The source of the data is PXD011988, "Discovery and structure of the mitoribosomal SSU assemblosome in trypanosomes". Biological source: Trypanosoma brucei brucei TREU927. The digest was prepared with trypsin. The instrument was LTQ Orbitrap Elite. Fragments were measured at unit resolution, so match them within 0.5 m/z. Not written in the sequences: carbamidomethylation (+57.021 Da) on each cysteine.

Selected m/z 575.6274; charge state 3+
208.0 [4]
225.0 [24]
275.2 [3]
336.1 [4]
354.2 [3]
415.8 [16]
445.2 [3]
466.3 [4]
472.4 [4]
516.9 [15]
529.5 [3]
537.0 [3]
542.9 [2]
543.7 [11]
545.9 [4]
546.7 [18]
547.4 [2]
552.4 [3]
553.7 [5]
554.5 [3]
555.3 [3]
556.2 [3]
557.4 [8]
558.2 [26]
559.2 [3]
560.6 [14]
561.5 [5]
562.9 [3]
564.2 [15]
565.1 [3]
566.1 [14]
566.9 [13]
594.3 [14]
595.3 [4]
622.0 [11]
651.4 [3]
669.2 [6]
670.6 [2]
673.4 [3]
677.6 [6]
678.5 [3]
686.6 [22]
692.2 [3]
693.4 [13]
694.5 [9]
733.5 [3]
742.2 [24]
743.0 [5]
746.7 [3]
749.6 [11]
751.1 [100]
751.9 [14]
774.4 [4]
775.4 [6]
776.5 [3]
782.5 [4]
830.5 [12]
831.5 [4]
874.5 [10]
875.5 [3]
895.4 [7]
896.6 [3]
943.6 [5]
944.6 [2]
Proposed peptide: SHEESVILHVQQYR
Posterior probability: 99%
Alternative assignments: none
Formula: C75H117N23O24
Monoisotopic mass: 1723.8642 Da
Precursor error: -2.2 ppm
Share of listed intensity explained: 54%
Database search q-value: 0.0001
Protein's organism: Trypanosoma brucei
Fragment ions: [(466.3, "y3"), (594.3, "y4"), (693.4, "y5"), (830.5, "y6"), (415.8, "y6++"), (943.6, "y7"), (472.4, "y7++"), (622.0, "y10++"), (686.6, "y11++"), (751.1, "y12++"), (546.7, "y13+++"), (225.0, "b2"), (354.2, "b3"), (669.2, "b6"), (782.5, "b7"), (895.4, "b8"), (516.9, "b9++"), (566.1, "b10++"), (595.3, "y4 isotope"), (831.5, "y6 isotope"), (896.6, "b8 isotope"), (944.6, "y7 isotope")]